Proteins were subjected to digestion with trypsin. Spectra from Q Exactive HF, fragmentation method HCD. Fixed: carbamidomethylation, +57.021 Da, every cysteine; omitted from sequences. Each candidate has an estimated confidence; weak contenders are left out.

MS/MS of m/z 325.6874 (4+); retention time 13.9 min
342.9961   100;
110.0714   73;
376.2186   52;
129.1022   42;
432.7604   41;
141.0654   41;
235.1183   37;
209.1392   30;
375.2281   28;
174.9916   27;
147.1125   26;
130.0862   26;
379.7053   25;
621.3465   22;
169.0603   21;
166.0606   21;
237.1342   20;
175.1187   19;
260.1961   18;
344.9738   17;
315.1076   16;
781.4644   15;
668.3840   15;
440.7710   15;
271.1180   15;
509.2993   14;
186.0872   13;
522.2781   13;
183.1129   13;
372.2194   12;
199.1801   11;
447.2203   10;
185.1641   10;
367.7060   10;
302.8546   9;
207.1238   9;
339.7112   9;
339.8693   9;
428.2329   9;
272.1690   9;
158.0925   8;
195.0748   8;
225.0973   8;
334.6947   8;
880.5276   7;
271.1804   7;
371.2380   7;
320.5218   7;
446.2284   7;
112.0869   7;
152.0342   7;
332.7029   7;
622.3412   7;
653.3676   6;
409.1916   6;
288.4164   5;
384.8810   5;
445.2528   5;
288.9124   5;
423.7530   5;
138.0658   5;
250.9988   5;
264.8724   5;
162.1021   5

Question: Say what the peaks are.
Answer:
m/z 147.1125: y1
m/z 260.1961: y2
m/z 668.3840: y5
m/z 334.6947: y5++
m/z 781.4644: y6
m/z 880.5276: y7
m/z 440.7710: y7++
m/z 509.2993: y8++
m/z 339.8693: y8+++
m/z 372.2194: y9+++
m/z 186.0872: b2
m/z 129.1022: y1-H2O
m/z 130.0862: y1-NH3
m/z 169.0603: b2-NH3
m/z 158.0925: a2
m/z 409.1916: int. HRD
m/z 522.2781: int. IHRD
m/z 110.0714: imm(H)
m/z 112.0869: imm(R-NH3)

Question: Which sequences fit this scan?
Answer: ANPHVIHRDIK - high, 99%

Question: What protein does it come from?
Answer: Receptor-like cytoplasmic kinase 1 (CARK1, Q9LUT0), residues 191 to 201 (not unique: other genes encoding it, 1).

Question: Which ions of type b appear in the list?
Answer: b2.

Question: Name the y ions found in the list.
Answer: y1, y2, y5, y6, y7, y8 and y9.

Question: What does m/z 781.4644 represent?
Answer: The m/z 781.4644 peak is y6, meaning the last 6 residues (IHRDIK), charge 1+.